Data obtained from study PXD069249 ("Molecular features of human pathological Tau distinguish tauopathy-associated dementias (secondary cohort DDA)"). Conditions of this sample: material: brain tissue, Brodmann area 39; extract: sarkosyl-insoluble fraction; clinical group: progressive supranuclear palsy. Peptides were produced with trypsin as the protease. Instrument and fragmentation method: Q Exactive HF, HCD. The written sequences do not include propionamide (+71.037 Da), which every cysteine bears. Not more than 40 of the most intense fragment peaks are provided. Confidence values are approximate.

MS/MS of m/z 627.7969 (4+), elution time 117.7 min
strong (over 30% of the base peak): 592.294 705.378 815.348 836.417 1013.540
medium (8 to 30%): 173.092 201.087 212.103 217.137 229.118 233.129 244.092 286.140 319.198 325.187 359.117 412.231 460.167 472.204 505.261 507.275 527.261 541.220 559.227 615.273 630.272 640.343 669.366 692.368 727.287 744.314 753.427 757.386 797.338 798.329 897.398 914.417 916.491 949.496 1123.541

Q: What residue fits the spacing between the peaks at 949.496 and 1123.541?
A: Difference 174.045, in line with cysteine (C) with propionamide (residue mass 174.046).

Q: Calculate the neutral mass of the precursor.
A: 2507.158 Da = 4 × (m/z − 1.00728).

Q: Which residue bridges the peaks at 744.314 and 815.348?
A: Observed difference: 71.034. Matching residue: alanine (A). Residue mass: 71.037.

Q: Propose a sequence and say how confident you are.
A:
- AEGSDVANAVLDGADCIMLSGETAK [99%]

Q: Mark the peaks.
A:
- a2+, 173.092
- b2+, 201.087
- LD internal, 229.118
- DGA internal, 244.092
- DVA internal, 286.140
- y3+, 319.198
- DGAD internal, 359.117
- b5+, 460.167
- y5+, 505.261
- b6-H2O+, 541.220
- b6+, 559.227
- y6+, 592.294
- b7+, 630.272
- y7+, 705.378
- b8-NH3+, 727.287
- b8+, 744.314
- b9-H2O+, 797.338
- b9-NH3+, 798.329
- b9+, 815.348
- y8+, 836.417
- b10-NH3+, 897.398
- b10+, 914.417
- y9+, 949.496
- y10+, 1123.541

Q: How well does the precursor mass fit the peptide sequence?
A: Error +2.6 ppm vs. calculated m/z 627.7953.

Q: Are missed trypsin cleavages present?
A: No site was missed.